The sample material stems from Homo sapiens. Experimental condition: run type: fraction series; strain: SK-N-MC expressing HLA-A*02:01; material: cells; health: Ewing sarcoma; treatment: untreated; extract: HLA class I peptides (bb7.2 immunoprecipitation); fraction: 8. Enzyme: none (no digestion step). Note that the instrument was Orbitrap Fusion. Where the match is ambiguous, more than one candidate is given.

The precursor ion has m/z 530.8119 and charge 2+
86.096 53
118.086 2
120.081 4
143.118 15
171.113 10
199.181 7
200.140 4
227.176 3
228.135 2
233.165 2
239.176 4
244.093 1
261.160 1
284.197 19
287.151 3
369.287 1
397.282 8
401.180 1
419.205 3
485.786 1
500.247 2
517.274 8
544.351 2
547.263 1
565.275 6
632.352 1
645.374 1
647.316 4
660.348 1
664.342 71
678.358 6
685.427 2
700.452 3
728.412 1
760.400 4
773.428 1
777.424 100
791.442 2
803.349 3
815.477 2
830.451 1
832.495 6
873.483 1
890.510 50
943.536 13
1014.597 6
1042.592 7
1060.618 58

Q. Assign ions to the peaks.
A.
| m/z | ion |
|---|---|
| 118.086 | y1 |
| 517.274 | y4 |
| 664.342 | y5 |
| 777.424 | y6 |
| 890.510 | y7 |
| 171.113 | b2 |
| 284.197 | b3 |
| 397.282 | b4 |
| 544.351 | b5 |
| 700.452 | b6 |
| 815.477 | b7 |
| 943.536 | b8 |
| 228.135 | y2-H2O |
| 500.247 | y4-NH3 |
| 647.316 | y5-NH3 |
| 760.400 | y6-NH3 |
| 873.483 | y7-NH3 |
| 143.118 | a2 |
| 369.287 | a4 |
| 1060.618 | precursor |
| 199.181 | int(LI-CO) |
| 227.176 | int(LI) |
| 233.165 | int(IF-CO) |
| 244.093 | int(DQ) |
| 261.160 | int(IF) |
| 419.205 | int(FRD) |
| 547.263 | int(FRDQ) |
| 86.096 | L/I immonium |
| 120.081 | F immonium |

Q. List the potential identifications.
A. GLIIFRDQV (0.99)

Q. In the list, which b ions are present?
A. b2, b3, b4, b5, b6, b7 and b8.